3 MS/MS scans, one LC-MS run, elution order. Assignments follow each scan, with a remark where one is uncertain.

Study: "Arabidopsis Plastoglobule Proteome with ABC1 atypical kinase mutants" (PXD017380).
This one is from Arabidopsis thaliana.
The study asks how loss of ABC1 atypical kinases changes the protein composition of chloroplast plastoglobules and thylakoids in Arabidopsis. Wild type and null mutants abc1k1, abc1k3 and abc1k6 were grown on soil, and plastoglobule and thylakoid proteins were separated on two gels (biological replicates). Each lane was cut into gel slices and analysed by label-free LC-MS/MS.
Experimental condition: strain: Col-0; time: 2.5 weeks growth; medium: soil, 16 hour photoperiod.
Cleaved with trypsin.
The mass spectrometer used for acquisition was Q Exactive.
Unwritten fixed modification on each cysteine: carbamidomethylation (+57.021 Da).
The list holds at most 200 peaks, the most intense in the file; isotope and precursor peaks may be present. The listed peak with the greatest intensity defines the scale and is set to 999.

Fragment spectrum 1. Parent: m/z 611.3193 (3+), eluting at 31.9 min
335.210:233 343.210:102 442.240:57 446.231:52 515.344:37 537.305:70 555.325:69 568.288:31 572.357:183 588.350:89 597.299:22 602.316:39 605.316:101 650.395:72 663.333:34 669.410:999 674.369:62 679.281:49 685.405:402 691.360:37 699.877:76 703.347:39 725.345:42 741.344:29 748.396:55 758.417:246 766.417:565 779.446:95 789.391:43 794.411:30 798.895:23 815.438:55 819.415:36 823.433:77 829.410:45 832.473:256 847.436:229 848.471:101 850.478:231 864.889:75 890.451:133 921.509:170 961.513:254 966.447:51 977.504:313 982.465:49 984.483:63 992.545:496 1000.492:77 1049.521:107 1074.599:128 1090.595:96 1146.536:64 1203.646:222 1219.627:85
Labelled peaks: y6++ 335.210; y5-NH3 555.325; y5 572.357; y10++ 602.316; prec-H2O+++ 605.316; y6 669.410; y13++ 758.417; y14++ 815.438; b14++ 829.410; y7 832.473; y8 961.513; b8-H2O 982.465; b8 1000.492; y9 1074.599; b9-NH3 1146.536; y10 1203.646
Best candidate: W[+15.9949]NPSKEIEYPGQVLR (prob. 30%); or WNPSKEIEYP[+15.9949]GQVLR (prob. 20%); or WNP[+15.9949]SKEIEYPGQVLR (prob. 15%); or something else (prob. 35%)
Localization is not certain.

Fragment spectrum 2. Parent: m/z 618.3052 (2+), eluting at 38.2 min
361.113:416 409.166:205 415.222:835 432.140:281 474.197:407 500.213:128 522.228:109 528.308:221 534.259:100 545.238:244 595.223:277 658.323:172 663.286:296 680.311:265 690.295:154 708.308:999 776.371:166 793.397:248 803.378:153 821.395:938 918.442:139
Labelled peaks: y4 415.222; y5 528.308; a6 680.311; b6-H2O 690.295; b6 708.308; a7 793.397; b7-H2O 803.378; b7 821.395; b8 918.442
Best candidate: IYACGE[+14.0157]LPLDA (prob. 35%); or something else (prob. 65%)

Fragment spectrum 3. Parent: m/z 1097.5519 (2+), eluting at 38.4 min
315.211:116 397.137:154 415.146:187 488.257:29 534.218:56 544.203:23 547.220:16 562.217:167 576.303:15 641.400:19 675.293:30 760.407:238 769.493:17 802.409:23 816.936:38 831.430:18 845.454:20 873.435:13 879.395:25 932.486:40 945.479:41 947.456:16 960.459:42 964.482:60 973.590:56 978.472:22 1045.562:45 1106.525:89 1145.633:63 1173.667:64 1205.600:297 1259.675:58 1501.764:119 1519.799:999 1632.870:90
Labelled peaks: b4-H2O 397.137; b4 415.146; a5 534.218; b5-H2O 544.203; int PYNGD 547.220; b5 562.217; y6 641.400; b6 675.293; y14++ 760.407; y7 769.493; y15++ 816.936; y9 973.590; y11 1145.633; y12 1259.675; y14-H2O 1501.764; y14 1519.799; y15 1632.870
Best candidate: TN[-17.0265]TDFLPYNGDGFKVQVPAK (prob. 35%); or something else (prob. 65%)